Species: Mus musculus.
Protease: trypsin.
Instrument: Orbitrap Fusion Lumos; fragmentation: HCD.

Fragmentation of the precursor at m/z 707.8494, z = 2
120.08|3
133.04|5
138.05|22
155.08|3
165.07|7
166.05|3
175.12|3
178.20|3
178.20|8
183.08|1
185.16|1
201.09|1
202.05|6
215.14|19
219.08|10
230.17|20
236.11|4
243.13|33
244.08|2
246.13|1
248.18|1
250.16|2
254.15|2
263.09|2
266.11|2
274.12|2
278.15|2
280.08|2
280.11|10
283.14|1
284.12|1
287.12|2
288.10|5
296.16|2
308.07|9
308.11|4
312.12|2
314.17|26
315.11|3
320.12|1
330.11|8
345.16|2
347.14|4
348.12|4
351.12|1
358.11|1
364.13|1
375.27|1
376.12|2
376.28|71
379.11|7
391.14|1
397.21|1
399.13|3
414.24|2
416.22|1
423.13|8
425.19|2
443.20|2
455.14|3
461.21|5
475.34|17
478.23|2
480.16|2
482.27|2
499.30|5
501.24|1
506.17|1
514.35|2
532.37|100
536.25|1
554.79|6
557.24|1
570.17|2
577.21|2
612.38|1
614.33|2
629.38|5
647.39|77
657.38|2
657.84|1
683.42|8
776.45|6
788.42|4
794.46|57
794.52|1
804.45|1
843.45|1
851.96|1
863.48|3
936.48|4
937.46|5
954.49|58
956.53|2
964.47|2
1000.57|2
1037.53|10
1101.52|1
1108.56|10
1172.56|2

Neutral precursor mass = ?
With 1.00728 as the proton mass, (m/z − 1.00728) × 2 = 1413.684 Da.

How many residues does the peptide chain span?
10 amino acid residues.

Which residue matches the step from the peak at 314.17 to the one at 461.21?
The separation is 147.04, consistent with methionine (M) with oxidation at residue mass 147.04.

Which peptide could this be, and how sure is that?
LEAM[Oxidation]C[Carbamidomethyl]FDGVK[TMT6plex]
Confidence in the match: 99%

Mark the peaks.
376.28 -> y1, 475.34 -> y2, 532.37 -> y3, 647.39 -> y4, 794.46 -> y5, 954.49 -> y6, 1101.52 -> y7, 1172.56 -> y8, 243.13 -> b2, 314.17 -> b3, 461.21 -> b4, 514.35 -> y3-H2O, 629.38 -> y4-H2O, 776.45 -> y5-H2O, 936.48 -> y6-H2O, 937.46 -> y6-NH3, 1037.53 -> y7-CH4SO, 1108.56 -> y8-CH4SO, 296.16 -> b3-H2O, 397.21 -> b4-CH4SO, 443.20 -> b4-H2O, 557.24 -> b5-CH4SO, 215.14 -> a2, 183.08 -> int. EA-H2O, 201.09 -> int. EA, 219.08 -> int. AM[Oxidation], 280.08 -> int. M[Oxidation]C[Carbamidomethyl]-CO, 280.11 -> int. C[Carbamidomethyl]F-CO, 308.07 -> int. M[Oxidation]C[Carbamidomethyl], 308.11 -> int. C[Carbamidomethyl]F, 320.12 -> int. FDG, 330.11 -> int. EAM[Oxidation]-H2O, 348.12 -> int. EAM[Oxidation], 379.11 -> int. AM[Oxidation]C[Carbamidomethyl], 423.13 -> int. C[Carbamidomethyl]FD, 455.14 -> int. M[Oxidation]C[Carbamidomethyl]F, 480.16 -> int. C[Carbamidomethyl]FDG, 570.17 -> int. M[Oxidation]C[Carbamidomethyl]FD, 120.08 -> imm F, 133.04 -> imm C(cam), 230.17 -> cleaved tag